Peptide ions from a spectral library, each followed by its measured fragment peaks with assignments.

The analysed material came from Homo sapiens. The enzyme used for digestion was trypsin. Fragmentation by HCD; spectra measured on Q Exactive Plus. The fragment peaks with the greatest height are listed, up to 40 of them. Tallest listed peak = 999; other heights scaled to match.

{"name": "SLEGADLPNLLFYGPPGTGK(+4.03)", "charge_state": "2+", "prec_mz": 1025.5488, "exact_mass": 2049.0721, "peak_mz": [173.129,201.124,212.103,244.093,325.188,330.168,355.125,369.175,373.136,438.274,440.215,458.225,463.283,486.220,542.325,555.240,556.326,557.316,559.328,560.335,573.252,613.332,616.348,617.357,641.316,658.344,668.325,686.340,780.419,927.488,1040.571,1153.663,1267.683,1347.734,1361.729,1362.734,1363.750,1364.754,1477.847,1592.856], "height": [354,263,97,70,119,82,122,57,201,77,105,68,94,58,67,144,65,68,71,601,208,67,56,545,57,60,74,62,312,333,204,61,59,57,56,114,167,999,106,117], "ion": ["a2","b2","int PN","int GAD","int LPN","b3","","b4-H2O","int EGAD","int LPNL","b5-H2O","b5","y5","","y6-H2O","b6-H2O","","","","y6","b6","","","y7","","a7","b7-H2O","b7","y8","y9","y10","y11","","y13-NH3","","","","y13","y14","y15"]}
Chance of being right: 99%

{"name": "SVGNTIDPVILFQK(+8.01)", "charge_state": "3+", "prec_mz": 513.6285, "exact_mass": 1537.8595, "peak_mz": [155.127,159.113,169.134,172.072,187.108,187.144,197.130,199.181,215.138,227.176,255.109,265.175,266.159,272.658,273.120,276.134,283.188,310.214,312.155,330.167,351.004,423.297,424.187,425.239,426.776,430.255,431.094,433.082,441.212,442.201,459.219,484.216,543.342,555.278,656.423,670.313,687.325,755.491,852.544,967.590], "height": [119,999,282,126,283,162,185,78,69,137,132,88,171,62,177,164,141,111,109,69,64,79,65,73,93,369,90,81,117,95,178,62,346,60,482,63,167,120,283,145], "ion": ["y1","a2","int PV-CO","int GN","b2","int TI-CO","int PV","int IL-CO","int TI","int IL","int GNT-H2O","y2-H2O","y2-NH3","","int GNT","int FQ","y2","int PVI","int DPV","int TID","","int PVIL","","int IDPV","y7++","y3","","","b5-H2O","","b5","","y4","b6-NH3","y5","","b7","y6","y7",""]}
Chance of being right: 99%

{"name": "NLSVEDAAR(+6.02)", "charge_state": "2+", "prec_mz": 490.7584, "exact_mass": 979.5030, "peak_mz": [129.103,130.086,133.127,134.111,136.075,141.102,147.113,151.138,155.117,159.076,159.113,171.113,173.092,175.106,181.139,183.113,187.144,199.108,200.139,211.107,215.139,216.098,228.134,244.165,252.181,276.157,297.156,323.214,416.286,438.239,438.731,440.226,567.284,666.351,735.376,752.377,753.384,782.393,876.448,879.432], "height": [46,61,58,40,53,48,53,78,96,74,41,42,37,50,96,160,66,51,849,46,37,48,191,55,38,46,77,195,107,122,42,227,252,229,39,53,999,109,127,47], "ion": ["","","","","","","","","","","","","","","y1","","","","a2","b2-NH3","","","b2","","","","b3-H2O","y3","","y4","","","y5","y6","y7-H2O","","y7","","",""]}
Chance of being right: 99%